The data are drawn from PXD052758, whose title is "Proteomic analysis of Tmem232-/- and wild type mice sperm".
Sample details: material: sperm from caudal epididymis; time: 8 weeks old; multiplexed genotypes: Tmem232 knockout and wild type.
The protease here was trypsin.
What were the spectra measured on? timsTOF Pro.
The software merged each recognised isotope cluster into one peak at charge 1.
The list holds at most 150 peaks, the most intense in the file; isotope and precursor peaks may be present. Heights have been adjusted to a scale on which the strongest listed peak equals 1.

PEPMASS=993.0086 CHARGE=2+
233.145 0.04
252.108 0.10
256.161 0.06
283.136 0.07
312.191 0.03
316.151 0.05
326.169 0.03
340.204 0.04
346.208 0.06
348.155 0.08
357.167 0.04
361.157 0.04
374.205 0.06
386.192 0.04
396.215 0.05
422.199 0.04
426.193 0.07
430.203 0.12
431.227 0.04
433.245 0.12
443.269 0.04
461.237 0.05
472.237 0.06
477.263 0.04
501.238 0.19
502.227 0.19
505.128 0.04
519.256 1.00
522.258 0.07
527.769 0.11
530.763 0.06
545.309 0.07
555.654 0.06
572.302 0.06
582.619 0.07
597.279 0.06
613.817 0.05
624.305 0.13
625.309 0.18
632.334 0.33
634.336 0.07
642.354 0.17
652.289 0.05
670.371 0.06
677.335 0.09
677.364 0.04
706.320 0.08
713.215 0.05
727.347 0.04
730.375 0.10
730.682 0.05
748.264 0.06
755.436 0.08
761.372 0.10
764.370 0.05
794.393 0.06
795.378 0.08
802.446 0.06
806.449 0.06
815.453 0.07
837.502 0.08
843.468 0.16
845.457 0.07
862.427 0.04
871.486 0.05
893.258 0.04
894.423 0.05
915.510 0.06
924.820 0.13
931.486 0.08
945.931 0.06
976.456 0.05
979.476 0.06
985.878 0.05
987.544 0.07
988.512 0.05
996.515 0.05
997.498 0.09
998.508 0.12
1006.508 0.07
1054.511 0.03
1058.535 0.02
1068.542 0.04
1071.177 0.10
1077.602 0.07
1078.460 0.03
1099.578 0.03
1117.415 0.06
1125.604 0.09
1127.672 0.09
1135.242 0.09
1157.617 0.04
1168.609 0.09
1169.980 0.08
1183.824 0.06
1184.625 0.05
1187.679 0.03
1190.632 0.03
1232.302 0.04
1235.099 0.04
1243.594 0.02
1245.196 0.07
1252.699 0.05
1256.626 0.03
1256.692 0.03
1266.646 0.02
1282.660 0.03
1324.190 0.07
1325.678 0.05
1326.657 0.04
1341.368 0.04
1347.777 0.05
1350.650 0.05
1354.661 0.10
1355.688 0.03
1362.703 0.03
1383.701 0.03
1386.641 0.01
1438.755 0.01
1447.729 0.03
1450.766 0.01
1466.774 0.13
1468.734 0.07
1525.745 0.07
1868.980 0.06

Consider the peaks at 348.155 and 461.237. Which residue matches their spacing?
The gap comes to 113.082. The residue that fits is leucine or isoleucine (L/I), residue mass 113.084.

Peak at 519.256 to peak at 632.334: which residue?
The spacing comes out at 113.078. That corresponds to leucine or isoleucine (L/I), residue mass 113.084.

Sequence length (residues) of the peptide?
It has 18 residues.

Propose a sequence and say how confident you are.
SPYLYPLYGLGELPQGFA
Reliability: near certain

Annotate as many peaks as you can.
m/z 422.199: y_4
m/z 519.256: y_5
m/z 632.334: y_6
m/z 761.372: y_7
m/z 931.486: y_9
m/z 988.512: y_10
m/z 348.155: b_3
m/z 461.237: b_4
m/z 624.305: b_5
m/z 997.498: b_8
m/z 1054.511: b_9
m/z 1466.774: b_13
m/z 502.227: y_5-NH3
m/z 979.476: b_8-H2O
m/z 433.245: a_4
m/z 1438.755: a_13
m/z 374.205: internal PYL
m/z 431.227: internal PLYG

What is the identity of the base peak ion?
The ion at m/z 519.256 is y_5, corresponding to the last 5 residues (PQGFA), charge 1+.

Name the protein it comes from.
Rab GDP dissociation inhibitor alpha (Gdi1, P50396), residues 222 to 239; it is shared, with other genes numbering 1.

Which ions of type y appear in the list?
y4, y5, y6, y7, y9 and y10.